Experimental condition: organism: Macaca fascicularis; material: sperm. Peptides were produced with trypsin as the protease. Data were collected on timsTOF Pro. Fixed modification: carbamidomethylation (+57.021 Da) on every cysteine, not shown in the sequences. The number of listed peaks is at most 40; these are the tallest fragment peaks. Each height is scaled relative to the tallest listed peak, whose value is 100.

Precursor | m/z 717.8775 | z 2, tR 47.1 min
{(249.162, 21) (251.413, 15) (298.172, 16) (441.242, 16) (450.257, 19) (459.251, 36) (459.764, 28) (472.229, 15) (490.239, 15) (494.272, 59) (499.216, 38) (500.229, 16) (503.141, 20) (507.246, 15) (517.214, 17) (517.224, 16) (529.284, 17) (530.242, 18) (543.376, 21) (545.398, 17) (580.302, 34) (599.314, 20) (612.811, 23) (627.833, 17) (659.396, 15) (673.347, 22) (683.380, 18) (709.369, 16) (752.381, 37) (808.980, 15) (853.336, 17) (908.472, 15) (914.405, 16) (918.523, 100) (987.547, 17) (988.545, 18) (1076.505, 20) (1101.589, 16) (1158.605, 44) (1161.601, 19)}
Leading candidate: YLGNS[Dehydrated]PYDIALVK
Estimated probability: 0.90
Modifications: dehydration on S5 | Calculated monoisotopic mass: 1433.7555 Da | Mass error: -10.5 ppm | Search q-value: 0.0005 | Measured neutral mass: 1433.740 Da | Residues the ladder does not order: Y1-L2, P6-D8, I9-A10, L11-K13
Marked peaks: y5 at 543.38, y8 +PYD at 918.52, y8++ at 459.76, y9 +S[Dehydrated] at 987.55, y9++ at 494.27, y10 +N at 1101.59, y11 +G at 1158.61, b10 at 1076.51, y12-NH3++ at 627.83, a2 at 249.16, parent-NH3++ at 709.37, internal-PYDIAL at 673.35, y9 iso1 at 988.55